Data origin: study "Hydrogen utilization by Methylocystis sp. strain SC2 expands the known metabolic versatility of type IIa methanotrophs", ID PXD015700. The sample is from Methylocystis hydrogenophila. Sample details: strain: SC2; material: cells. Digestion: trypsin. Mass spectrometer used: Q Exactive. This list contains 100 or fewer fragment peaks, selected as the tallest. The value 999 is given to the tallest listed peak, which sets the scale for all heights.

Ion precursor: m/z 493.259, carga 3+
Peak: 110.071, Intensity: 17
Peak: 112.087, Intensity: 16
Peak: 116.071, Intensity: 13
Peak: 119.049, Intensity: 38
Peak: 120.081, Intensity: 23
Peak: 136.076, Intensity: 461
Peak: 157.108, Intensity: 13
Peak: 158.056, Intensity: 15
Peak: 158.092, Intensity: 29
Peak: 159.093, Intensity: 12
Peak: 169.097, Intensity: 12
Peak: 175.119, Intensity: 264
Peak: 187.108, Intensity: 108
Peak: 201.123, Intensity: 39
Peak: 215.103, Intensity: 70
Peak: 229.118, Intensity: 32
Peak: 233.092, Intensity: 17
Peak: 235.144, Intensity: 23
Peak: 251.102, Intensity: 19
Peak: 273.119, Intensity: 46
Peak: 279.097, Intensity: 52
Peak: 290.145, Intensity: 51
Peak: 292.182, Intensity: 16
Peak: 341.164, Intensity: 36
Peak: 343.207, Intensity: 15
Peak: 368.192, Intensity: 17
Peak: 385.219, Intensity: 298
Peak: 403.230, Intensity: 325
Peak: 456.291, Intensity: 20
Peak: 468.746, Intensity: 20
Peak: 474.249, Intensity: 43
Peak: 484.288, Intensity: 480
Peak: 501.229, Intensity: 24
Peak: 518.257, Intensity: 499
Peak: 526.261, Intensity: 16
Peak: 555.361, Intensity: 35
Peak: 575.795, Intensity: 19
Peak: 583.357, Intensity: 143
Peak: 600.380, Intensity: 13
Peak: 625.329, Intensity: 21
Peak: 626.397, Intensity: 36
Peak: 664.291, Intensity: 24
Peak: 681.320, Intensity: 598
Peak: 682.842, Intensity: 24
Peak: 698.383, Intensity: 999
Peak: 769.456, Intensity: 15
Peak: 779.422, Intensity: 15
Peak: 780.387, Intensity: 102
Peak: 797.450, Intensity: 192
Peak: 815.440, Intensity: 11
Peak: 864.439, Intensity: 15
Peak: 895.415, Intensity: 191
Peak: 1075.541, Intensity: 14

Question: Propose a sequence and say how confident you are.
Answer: RLDVVDVYDLDR (99%)

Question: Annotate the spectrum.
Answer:
mz,ion
698.383,b6
681.320,y5
518.257,y4
484.288,b4
136.076,imm(Y)
403.230,y3
385.219,b3
175.119,y1
797.450,b7
895.415,y7
583.357,b5
187.108,int DV-CO
780.387,y6
215.103,int DV
279.097,int YD
290.145,y2
273.119,y2-NH3
201.123,int LD-CO
341.164,y5(2+)
555.361,a5
229.118,int LD
158.092,y1-NH3
664.291,y5-NH3
501.229,y4-NH3
456.291,a4
251.102,int YD-CO
368.192,b3-NH3
112.087,imm(R-NH3)
292.182,b5(2+)
769.456,a7
1075.541,b9
157.108,y1-H2O

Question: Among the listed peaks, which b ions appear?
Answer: b3, b4, b5, b6, b7 and b9.

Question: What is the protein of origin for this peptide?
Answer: Sox C-terminal domain-containing protein (EHO51_04740, A0A3G8M361, Methylocystis rosea), residues 48 to 59; number of other genes with the same peptide: 1.

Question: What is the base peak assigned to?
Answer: The signal at m/z 698.383 is annotated b6: the first 6 residues (RLDVVD), charge 1+.